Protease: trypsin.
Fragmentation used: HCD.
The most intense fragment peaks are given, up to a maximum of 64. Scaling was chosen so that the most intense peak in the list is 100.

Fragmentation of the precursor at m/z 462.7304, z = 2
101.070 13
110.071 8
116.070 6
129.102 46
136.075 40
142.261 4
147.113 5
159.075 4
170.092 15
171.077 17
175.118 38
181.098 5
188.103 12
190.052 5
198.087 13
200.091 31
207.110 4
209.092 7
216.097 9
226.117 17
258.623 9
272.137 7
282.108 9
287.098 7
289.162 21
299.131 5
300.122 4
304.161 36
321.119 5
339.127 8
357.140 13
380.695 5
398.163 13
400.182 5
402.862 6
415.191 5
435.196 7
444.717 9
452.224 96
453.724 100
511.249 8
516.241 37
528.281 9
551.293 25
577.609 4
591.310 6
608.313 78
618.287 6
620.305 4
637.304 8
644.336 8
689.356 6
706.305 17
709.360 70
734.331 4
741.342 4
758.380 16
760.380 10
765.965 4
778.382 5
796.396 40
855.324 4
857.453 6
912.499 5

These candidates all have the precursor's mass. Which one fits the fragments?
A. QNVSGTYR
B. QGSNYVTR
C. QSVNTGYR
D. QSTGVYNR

D. Matched b and y fragment ions: 2 for A, 2 for B, 4 for C and 8 for D.

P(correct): 99%
Fragment matches:
101.070 a1
136.075 immonium Y
159.075 int. TG
175.118 y1
188.103 a2
198.087 b2-H2O
216.097 b2
272.137 y2-NH3
289.162 y2
299.131 b3-H2O
357.140 b4-NH3
435.196 y3-NH3
452.224 y3
453.724 precursor-H2O++
551.293 y4
608.313 y5
618.287 b6-H2O
709.360 y6
778.382 y7-H2O
796.396 y7